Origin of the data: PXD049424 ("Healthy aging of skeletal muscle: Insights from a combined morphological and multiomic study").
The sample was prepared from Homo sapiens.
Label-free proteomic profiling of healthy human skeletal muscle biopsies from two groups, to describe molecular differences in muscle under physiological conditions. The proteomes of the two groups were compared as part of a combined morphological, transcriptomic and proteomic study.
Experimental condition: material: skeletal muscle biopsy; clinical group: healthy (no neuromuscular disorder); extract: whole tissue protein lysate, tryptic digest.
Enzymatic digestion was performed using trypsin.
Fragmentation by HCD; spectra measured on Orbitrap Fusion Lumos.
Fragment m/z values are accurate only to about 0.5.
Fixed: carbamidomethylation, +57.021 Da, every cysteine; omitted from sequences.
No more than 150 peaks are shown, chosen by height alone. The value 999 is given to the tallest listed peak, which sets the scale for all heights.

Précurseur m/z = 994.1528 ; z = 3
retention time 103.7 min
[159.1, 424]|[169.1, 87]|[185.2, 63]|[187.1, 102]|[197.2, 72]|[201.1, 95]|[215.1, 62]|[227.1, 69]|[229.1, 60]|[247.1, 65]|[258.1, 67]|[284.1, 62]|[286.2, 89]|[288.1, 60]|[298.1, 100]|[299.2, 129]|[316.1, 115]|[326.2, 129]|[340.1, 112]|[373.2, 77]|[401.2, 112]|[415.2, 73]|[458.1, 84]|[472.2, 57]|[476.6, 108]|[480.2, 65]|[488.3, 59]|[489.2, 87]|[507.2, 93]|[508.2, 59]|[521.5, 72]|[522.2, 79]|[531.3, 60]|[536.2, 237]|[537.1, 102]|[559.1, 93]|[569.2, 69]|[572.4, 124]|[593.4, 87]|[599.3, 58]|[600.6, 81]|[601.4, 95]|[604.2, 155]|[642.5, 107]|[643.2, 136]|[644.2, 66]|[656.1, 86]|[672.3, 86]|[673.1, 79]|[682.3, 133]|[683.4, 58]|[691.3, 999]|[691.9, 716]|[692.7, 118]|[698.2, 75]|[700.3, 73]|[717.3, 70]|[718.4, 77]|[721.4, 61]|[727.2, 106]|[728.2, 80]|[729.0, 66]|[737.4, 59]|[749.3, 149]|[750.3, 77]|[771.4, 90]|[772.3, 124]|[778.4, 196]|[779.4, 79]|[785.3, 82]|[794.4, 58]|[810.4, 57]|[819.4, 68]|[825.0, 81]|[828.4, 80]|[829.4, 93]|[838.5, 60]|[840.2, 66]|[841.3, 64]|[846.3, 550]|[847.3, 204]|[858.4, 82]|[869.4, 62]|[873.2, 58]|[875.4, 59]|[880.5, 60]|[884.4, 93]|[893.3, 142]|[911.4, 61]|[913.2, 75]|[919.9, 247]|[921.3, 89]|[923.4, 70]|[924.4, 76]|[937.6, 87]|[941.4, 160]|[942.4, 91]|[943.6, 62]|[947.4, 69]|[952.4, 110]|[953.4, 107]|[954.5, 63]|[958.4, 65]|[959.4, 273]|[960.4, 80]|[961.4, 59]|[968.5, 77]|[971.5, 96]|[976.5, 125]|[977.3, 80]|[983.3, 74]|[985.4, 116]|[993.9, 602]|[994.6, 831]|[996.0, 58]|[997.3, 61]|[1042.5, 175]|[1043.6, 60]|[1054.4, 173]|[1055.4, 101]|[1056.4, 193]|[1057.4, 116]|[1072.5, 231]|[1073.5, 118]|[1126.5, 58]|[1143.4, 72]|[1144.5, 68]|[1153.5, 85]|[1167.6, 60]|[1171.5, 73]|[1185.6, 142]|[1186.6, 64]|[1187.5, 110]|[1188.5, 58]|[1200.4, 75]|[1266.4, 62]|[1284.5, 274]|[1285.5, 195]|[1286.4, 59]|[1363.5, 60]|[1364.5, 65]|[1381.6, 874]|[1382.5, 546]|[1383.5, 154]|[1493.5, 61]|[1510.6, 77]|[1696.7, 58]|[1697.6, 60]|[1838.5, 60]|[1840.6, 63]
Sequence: ITSVGEDWAILVWEPPMYDGGKPVTGY - 99%
Modifications: none
Elemental formula: C139H202N30O41S
Monoisotopic mass: 2979.4364 Da
Bonds covered: 16 of 26
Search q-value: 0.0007
Source protein: Myosin-binding protein C, fast-type (MYBPC2, Q14324)
Protein's organism: Homo sapiens
Stretches of unproven order: I1-T2, S3-V4, E6-A9, V12-W13, G21-K22, P23-V24, T25-Y27
Assignments: 159.1 [Imm-W] | 187.1 [a2+] | 215.1 [b2+] | 284.1 [b3-H2O+] | 340.1 [y3+] | 373.2 [a4+] | 401.2 [b4+] | 458.1 [b5+] | 536.2 [y5+] | 537.1 [y5+ isotope] | 569.2 [b6-H2O+] | 682.3 [y13-H2O++] | 691.3 [y13++] | 721.4 [y7+] | 778.4 [y8+] | 779.4 [y8+ isotope] | 875.4 [y9-H2O+] | 893.3 [y9+] | 941.4 [b9-H2O+] | 942.4 [b9-H2O+ isotope] | 959.4 [b9+] | 960.4 [b9+ isotope] | 1054.4 [b10-H2O+] | 1055.4 [b10-H2O+ isotope] | 1056.4 [y10+] | 1057.4 [y10+ isotope] | 1072.5 [b10+] | 1073.5 [b10+ isotope] | 1167.6 [b11-H2O+] | 1185.6 [b11+] | 1186.6 [b11+ isotope] | 1187.5 [y11+] | 1284.5 [y12+] | 1285.5 [y12+ isotope] | 1364.5 [y13-NH3+] | 1381.6 [y13+] | 1382.5 [y13+ isotope] | 1493.5 [y14-NH3+] | 1510.6 [y14+]